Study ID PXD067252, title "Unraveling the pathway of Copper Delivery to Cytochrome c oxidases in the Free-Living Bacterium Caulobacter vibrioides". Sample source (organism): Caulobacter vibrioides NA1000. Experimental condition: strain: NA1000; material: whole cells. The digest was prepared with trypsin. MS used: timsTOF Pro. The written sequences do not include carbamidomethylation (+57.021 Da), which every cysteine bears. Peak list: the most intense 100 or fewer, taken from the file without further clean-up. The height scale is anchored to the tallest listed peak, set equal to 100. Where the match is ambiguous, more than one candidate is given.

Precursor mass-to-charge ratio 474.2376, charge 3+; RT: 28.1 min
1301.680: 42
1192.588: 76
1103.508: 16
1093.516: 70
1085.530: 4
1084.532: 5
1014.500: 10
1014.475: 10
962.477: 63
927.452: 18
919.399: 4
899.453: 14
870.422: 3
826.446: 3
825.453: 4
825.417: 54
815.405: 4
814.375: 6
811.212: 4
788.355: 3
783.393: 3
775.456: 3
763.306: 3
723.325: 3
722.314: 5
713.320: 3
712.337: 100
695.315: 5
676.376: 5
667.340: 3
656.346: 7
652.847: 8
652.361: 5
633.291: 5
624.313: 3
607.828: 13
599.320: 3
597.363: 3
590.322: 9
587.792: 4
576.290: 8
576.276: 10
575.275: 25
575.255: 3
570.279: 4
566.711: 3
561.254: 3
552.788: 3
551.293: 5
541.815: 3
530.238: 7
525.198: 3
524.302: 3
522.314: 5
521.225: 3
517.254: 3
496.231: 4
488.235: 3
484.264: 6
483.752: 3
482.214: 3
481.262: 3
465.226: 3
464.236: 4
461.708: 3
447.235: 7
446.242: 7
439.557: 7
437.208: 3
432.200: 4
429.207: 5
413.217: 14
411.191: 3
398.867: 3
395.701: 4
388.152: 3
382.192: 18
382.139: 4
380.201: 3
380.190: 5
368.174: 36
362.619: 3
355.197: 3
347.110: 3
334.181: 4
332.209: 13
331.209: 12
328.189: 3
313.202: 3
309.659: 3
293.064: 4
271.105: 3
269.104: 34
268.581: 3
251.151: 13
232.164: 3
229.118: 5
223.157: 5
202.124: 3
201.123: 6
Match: DLVMHLHEDGVR
Probability correct: 99%
Monoisotopic mass: 1419.6929 Da
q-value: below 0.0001
Measured neutral mass: 1419.691 Da
Explained peaks:
712.337  y6
1192.588  y10
1093.516  y9
962.477  y8
825.417  y7
368.174  int(VMH)
269.104  int(MH)
575.275  y5
382.192  int(MHL)
413.217  y7^2
251.151  int(HL)
331.209  y3
576.276  y5 M+1
446.242  y4
201.123  a2
695.315  y6-NH3
223.157  int(HL-CO)
429.207  y4-NH3
380.190  int(LHE)
229.118  b2
587.792  y10-H2O^2
517.254  int(HLHE)
481.262  int(LVMH)
328.189  b3
488.235  b8^2